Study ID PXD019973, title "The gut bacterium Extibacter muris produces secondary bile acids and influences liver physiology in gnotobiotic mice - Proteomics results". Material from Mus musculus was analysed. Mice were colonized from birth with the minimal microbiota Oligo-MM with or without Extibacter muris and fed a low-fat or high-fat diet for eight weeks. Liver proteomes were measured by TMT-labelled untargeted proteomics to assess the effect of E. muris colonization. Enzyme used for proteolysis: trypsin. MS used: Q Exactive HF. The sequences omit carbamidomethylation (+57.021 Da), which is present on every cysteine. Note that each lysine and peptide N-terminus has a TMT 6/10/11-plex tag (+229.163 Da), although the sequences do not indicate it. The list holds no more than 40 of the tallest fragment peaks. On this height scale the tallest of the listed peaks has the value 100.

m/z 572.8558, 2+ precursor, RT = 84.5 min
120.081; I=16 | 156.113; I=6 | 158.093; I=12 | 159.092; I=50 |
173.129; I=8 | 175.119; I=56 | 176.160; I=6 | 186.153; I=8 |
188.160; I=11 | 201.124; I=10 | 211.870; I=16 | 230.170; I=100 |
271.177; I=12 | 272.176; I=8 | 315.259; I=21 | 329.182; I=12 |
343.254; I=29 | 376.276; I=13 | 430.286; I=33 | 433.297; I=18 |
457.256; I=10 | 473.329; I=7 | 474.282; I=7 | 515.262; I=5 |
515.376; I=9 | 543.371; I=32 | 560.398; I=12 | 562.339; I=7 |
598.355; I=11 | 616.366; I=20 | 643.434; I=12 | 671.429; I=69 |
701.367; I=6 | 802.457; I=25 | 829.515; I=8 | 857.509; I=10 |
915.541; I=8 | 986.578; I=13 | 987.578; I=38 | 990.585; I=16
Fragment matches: 230.170: whole tag, 671.429: b4, 175.119: y1, 159.092: imm. W, 430.286: b2, 543.371: b3, 343.254: b1, 802.457: y6, 315.259: a1, 271.177: y2-NH3, 643.434: a4, 329.182: internal-SLQ, 158.093: y1-NH3, 857.509: b5, 457.256: y3-NH3, 201.124: internal-SL, 515.376: a3, 173.129: internal-SL-CO, 829.515: a5, 474.282: y3, 515.262: internal-SLQW
Rank 1: ISLQWLR, 99%
PTMs: only the fixed ones; Matched intensity: 69%; Bonds covered: 6 of 6; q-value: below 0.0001; Protein: Dipeptidyl peptidase 4 (Dpp4, P28843); Organism: Mus musculus; Measured neutral mass: 1143.697 Da; Residues the ladder does not order: none